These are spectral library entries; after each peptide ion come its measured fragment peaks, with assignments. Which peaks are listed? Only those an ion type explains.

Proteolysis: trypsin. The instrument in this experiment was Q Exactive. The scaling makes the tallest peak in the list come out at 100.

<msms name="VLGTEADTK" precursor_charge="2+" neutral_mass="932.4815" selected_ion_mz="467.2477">
<msms>
<p mass="72.0818" int="83" label="imm. V"/>
<p mass="84.0817" int="3" label="imm. K-NH3"/>
<p mass="86.0974" int="53" label="imm. L/I"/>
<p mass="129.1030" int="5" label="y1-H2O"/>
<p mass="130.0873" int="1" label="y1-NH3"/>
<p mass="147.1134" int="4" label="y1"/>
<p mass="159.0767" int="3" label="internal GT"/>
<p mass="171.1143" int="1" label="internal LG"/>
<p mass="185.1659" int="100" label="a2"/>
<p mass="213.1608" int="26" label="b2"/>
<p mass="230.1519" int="3" label="y2-H2O"/>
<p mass="248.1618" int="26" label="y2"/>
<p mass="270.1093" int="3" label="internal GTE-H2O"/>
<p mass="270.1831" int="2" label="b3"/>
<p mass="288.1198" int="4" label="internal GTE"/>
<p mass="316.1156" int="2" label="internal EAD"/>
<p mass="345.1799" int="2" label="y3-H2O"/>
<p mass="352.1693" int="2" label="y7-H2O^2+"/>
<p mass="359.1590" int="2" label="internal GTEA"/>
<p mass="363.1894" int="7" label="y3"/>
<p mass="408.7118" int="5" label="y8-H2O^2+"/>
<p mass="417.1638" int="1" label="internal TEAD"/>
<p mass="417.7162" int="1" label="y8^2+"/>
<p mass="434.2265" int="9" label="y4"/>
<p mass="545.2603" int="1" label="y5-H2O"/>
<p mass="563.2712" int="6" label="y5"/>
<p mass="664.3174" int="6" label="y6"/>
<p mass="703.3286" int="12" label="y7-H2O"/>
<p mass="721.3403" int="81" label="y7"/>
<p mass="816.4103" int="3" label="y8-H2O"/>
<p mass="834.4249" int="17" label="y8"/>
</msms>
</msms>
Probability correct: 99%

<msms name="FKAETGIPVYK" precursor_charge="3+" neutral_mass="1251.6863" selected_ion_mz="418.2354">
<msms>
<p mass="120.0813" int="43" label="imm. F"/>
<p mass="129.1028" int="79" label="y1-H2O"/>
<p mass="136.0762" int="17" label="imm. Y"/>
<p mass="147.1133" int="34" label="y1"/>
<p mass="253.6531" int="95" label="y4^2+"/>
<p mass="310.1770" int="88" label="y2"/>
<p mass="365.1992" int="29" label="b7-H2O^2+"/>
<p mass="409.2463" int="23" label="y3"/>
<p mass="506.2997" int="100" label="y4"/>
<p mass="616.3110" int="18" label="b6-H2O"/>
<p mass="634.3227" int="46" label="b6"/>
</msms>
</msms>
Probability correct: 99%

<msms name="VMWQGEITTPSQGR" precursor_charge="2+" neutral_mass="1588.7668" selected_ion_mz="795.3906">
<msms>
<p mass="159.0923" int="72" label="imm. W"/>
<p mass="175.1199" int="4" label="y1"/>
<p mass="203.1216" int="21" label="a2"/>
<p mass="231.1168" int="10" label="b2"/>
<p mass="290.1333" int="7" label="internal MW-CO"/>
<p mass="315.1474" int="31" label="internal WQ"/>
<p mass="318.1287" int="10" label="internal MW"/>
<p mass="417.1985" int="11" label="b3"/>
<p mass="446.1876" int="3" label="internal MWQ"/>
<p mass="501.2137" int="7" label="internal WQGE"/>
<p mass="527.2606" int="3" label="y5-NH3"/>
<p mass="544.2861" int="54" label="y5"/>
<p mass="578.2939" int="8" label="y11-H2O^2+"/>
<p mass="602.2780" int="4" label="b5"/>
<p mass="645.3342" int="17" label="y6"/>
<p mass="671.8301" int="4" label="y12-NH3^2+"/>
<p mass="731.3159" int="3" label="b6"/>
<p mass="746.3804" int="58" label="y7"/>
<p mass="859.4650" int="41" label="y8"/>
<p mass="988.5081" int="16" label="y9"/>
<p mass="1045.5312" int="100" label="y10"/>
<p mass="1155.5786" int="4" label="y11-H2O"/>
<p mass="1173.5940" int="38" label="y11"/>
<p mass="1359.6753" int="14" label="y12"/>
</msms>
</msms>
Probability correct: 99%

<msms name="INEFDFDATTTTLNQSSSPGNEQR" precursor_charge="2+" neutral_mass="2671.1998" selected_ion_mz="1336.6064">
<msms>
<p mass="228.1349" int="10" label="b2"/>
<p mass="244.0918" int="9" label="internal NE"/>
<p mass="303.1795" int="14" label="y2"/>
<p mass="357.1782" int="13" label="b3"/>
<p mass="619.2768" int="12" label="b5"/>
<p mass="700.3422" int="100" label="y6"/>
<p mass="787.3764" int="41" label="y7"/>
<p mass="874.4039" int="13" label="y8"/>
<p mass="881.3710" int="11" label="b7"/>
<p mass="961.4418" int="46" label="y9"/>
<p mass="1089.4957" int="14" label="y10"/>
<p mass="1203.5376" int="62" label="y11"/>
<p mass="1316.6210" int="33" label="y12"/>
<p mass="1417.6749" int="38" label="y13"/>
<p mass="1518.7079" int="56" label="y14"/>
<p mass="1619.7611" int="44" label="y15"/>
<p mass="1720.8020" int="43" label="y16"/>
<p mass="1791.8538" int="28" label="y17"/>
<p mass="1906.8947" int="28" label="y18"/>
<p mass="2053.9285" int="27" label="y19"/>
</msms>
</msms>
Probability correct: 99%